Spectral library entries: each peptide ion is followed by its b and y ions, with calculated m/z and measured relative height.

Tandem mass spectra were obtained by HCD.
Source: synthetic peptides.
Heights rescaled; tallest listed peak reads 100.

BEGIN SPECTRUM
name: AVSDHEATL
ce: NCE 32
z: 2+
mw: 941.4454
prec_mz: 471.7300
#Peak m/z  rel. int. (%)  Ion
132.102  89.99  y1
171.113  77.00  b2
233.150  49.00  y2
320.140  10.00  b6++
510.231  23.00  b5
570.288  31.01  y5
639.273  56.98  b6
710.310  71.00  b7
772.347  100.00  y7
811.358  25.00  b8
END SPECTRUM

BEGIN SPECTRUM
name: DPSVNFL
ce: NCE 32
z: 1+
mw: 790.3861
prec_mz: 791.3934
#Peak m/z  rel. int. (%)  Ion
213.087  39.99  b2
279.170  31.10  y2
300.119  100.00  b3
393.213  8.89  y3
399.187  24.44  b4
513.230  62.21  b5
660.299  46.66  b6
END SPECTRUM

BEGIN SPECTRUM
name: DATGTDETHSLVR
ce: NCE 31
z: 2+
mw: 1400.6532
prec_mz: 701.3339
#Peak m/z  rel. int. (%)  Ion
175.119  30.00  y1
187.071  39.99  b2
274.187  14.00  y2
288.119  17.00  b3
345.140  4.00  b4
356.709  4.00  y6++
387.271  12.00  y3
421.230  4.00  y7++
446.188  6.00  b5
474.303  41.99  y4
478.743  14.00  y8++
529.267  21.00  y9++
557.778  49.00  y10++
561.215  2.00  b6
608.302  100.00  y11++
611.362  42.99  y5
643.820  18.01  y12++
690.258  3.00  b7
712.410  47.00  y6
791.305  3.00  b8
841.453  36.01  y7
928.364  3.00  b9
956.480  62.01  y8
1015.396  4.00  b10
1057.527  36.01  y9
1114.549  75.98  y10
1128.480  3.00  b11
1215.596  22.00  y11
1227.549  3.00  b12
END SPECTRUM

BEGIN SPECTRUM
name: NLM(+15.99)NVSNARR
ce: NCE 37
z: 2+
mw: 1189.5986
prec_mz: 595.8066
#Peak m/z  rel. int. (%)  Ion
175.119  100.00  y1
228.134  60.99  b2
351.704  10.00  y6++
375.170  11.00  b3
402.257  8.00  y3
408.725  18.99  y7++
482.243  14.00  y8++
516.300  9.00  y4
538.785  7.00  y9++
603.332  30.00  y5
702.401  11.00  y6
816.443  28.00  y7
963.479  8.00  y8
1016.494  8.00  b9
END SPECTRUM

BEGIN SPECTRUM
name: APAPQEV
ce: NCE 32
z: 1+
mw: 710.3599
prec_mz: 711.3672
#Peak m/z  rel. int. (%)  Ion
118.086  4.00  y1
169.097  14.00  b2
240.134  6.00  b3
337.187  3.00  b4
375.187  5.00  y3
465.246  6.00  b5
472.240  100.00  y4
543.277  10.00  y5
594.288  9.00  b6
640.330  7.00  y6
END SPECTRUM

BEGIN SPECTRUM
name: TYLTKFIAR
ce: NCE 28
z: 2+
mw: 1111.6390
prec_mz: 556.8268
#Peak m/z  rel. int. (%)  Ion
175.119  8.00  y1
246.156  5.00  y2
265.118  73.00  b2
317.705  5.00  y5++
359.240  8.00  y3
368.229  9.00  y6++
378.202  17.00  b3
424.771  70.02  y7++
479.250  10.00  b4
506.309  74.02  y4
607.345  2.00  b5
634.404  42.99  y5
735.451  100.00  y6
754.413  4.00  b6
848.535  91.99  y7
867.497  2.00  b7
938.535  2.00  b8
1011.599  2.00  y8
END SPECTRUM

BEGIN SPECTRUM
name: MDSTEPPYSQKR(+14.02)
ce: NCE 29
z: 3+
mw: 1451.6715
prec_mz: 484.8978
#Peak m/z  rel. int. (%)  Ion
189.135  4.00  y1
247.075  13.00  b2
334.107  2.00  b3
396.722  9.00  y6++
445.248  100.00  y7++
509.769  2.00  y8++
532.320  6.00  y4
560.293  2.00  y9++
603.809  14.00  y10++
661.323  11.00  y11++
695.383  4.00  y5
792.436  15.00  y6
889.489  29.00  y7
1018.532  2.00  y8
END SPECTRUM

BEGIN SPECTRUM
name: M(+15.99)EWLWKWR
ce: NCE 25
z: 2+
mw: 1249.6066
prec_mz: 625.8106
#Peak m/z  rel. int. (%)  Ion
175.119  27.00  y1
277.085  50.98  b2
361.198  56.98  y2
463.165  83.98  b3
487.772  75.98  y6++
489.293  35.01  y3
576.249  26.00  b4
675.373  100.00  y4
762.328  18.01  b5
788.457  75.98  y5
974.536  75.98  y6
1076.502  6.00  b7
1103.578  7.00  y7
END SPECTRUM

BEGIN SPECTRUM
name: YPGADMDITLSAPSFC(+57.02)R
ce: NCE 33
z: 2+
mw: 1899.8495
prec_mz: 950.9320
#Peak m/z  rel. int. (%)  Ion
175.119  18.01  y1
261.123  18.99  b2
318.145  20.00  b3
335.150  7.00  y2
389.182  13.00  b4
482.218  4.00  y3
504.209  24.00  b5
635.249  5.00  b6
666.303  77.00  y5
737.340  38.99  y6
750.276  28.00  b7
820.874  1.00  y15++
824.372  85.99  y7
863.360  6.00  b8
869.400  31.01  y16++
937.456  50.00  y8
964.408  2.00  b9
1038.504  100.00  y9
1077.492  3.00  b10
1151.588  46.00  y10
1235.561  2.00  b12
1266.615  41.99  y11
1397.655  26.00  y12
1512.682  23.00  y13
1583.719  9.00  y14
1640.741  25.00  y15
END SPECTRUM

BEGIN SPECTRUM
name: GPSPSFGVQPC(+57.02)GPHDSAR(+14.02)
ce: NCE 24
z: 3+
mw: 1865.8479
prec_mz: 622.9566
#Peak m/z  rel. int. (%)  Ion
155.081  17.51  b2
242.114  27.50  b3
339.166  2.50  b4
347.204  2.50  y3
377.186  2.50  y7++
426.198  5.00  b5
505.727  42.52  y9++
569.757  10.00  y10++
573.267  10.00  b6
619.291  7.50  y11++
630.288  2.50  b7
647.802  55.01  y12++
721.336  32.51  y13++
729.357  2.50  b8
753.364  5.00  y7
764.852  30.01  y14++
813.378  100.00  y15++
856.894  50.00  y16++
857.415  32.51  b9
1010.447  30.01  y9
1138.506  2.50  y10
END SPECTRUM

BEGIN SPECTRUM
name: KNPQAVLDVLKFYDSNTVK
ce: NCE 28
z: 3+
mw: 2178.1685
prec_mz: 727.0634
#Peak m/z  rel. int. (%)  Ion
147.113  8.00  y1
243.145  8.00  b2
246.181  3.00  y2
347.229  3.00  y3
461.272  2.00  y4
487.235  2.00  y8++
548.304  17.00  y5
551.282  2.00  y9++
603.864  15.00  b11++
607.824  1.00  y10++
663.331  22.00  y6
677.398  6.00  b12++
714.872  2.00  y12++
758.930  1.00  b13++
816.443  1.00  b14++
826.394  58.98  y7
916.981  1.00  b16++
969.023  2.00  y17++
973.463  100.00  y8
1017.039  1.00  b18++
1026.044  2.00  y18++
1101.557  1.00  y9
1206.720  2.00  b11
END SPECTRUM

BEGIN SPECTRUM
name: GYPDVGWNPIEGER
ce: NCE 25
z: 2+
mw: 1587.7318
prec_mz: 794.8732
#Peak m/z  rel. int. (%)  Ion
175.119  2.00  y1
221.092  2.00  b2
361.183  5.00  y3
433.172  2.00  b4
490.226  3.00  y4
532.240  6.00  b5
578.791  2.00  y10++
589.262  2.00  b6
684.831  100.00  y12++
700.362  18.99  y6
766.362  3.00  y13++
775.341  3.00  b7
814.405  14.00  y7
889.384  2.00  b8
1000.485  7.00  y8
1057.506  27.00  y9
1099.521  2.00  b10
1156.575  6.00  y10
1271.601  3.00  y11
1368.654  6.00  y12
END SPECTRUM

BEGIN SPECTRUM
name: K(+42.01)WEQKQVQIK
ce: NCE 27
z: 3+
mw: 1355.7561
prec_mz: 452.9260
#Peak m/z  rel. int. (%)  Ion
147.113  34.01  y1
260.197  15.00  y2
308.195  2.00  y5++
357.192  47.00  b2
371.698  2.00  b5++
372.242  20.00  y6++
388.255  14.00  y3
435.727  18.01  b6++
436.272  14.00  y7++
485.261  10.00  b7++
486.235  30.00  b3
487.324  52.00  y4
500.793  45.00  y8++
549.291  10.00  b8++
593.833  100.00  y9++
605.833  2.00  b9++
614.293  17.00  b4
615.382  48.00  y5
742.388  10.00  b5
743.477  12.00  y6
870.447  6.00  b6
969.515  7.00  b7
1097.574  2.00  b8
END SPECTRUM

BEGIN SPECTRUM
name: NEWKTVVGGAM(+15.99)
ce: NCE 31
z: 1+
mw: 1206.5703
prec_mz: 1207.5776
#Peak m/z  rel. int. (%)  Ion
166.053  18.52  y1
244.093  64.21  b2
351.133  19.75  y4
430.172  100.00  b3
450.202  37.04  y5
558.267  27.15  b4
659.315  85.21  b5
758.383  98.78  b6
778.413  17.29  y8
857.452  91.36  b7
914.473  25.93  b8
964.492  25.93  y9
971.495  22.22  b9
1042.532  44.43  b10
END SPECTRUM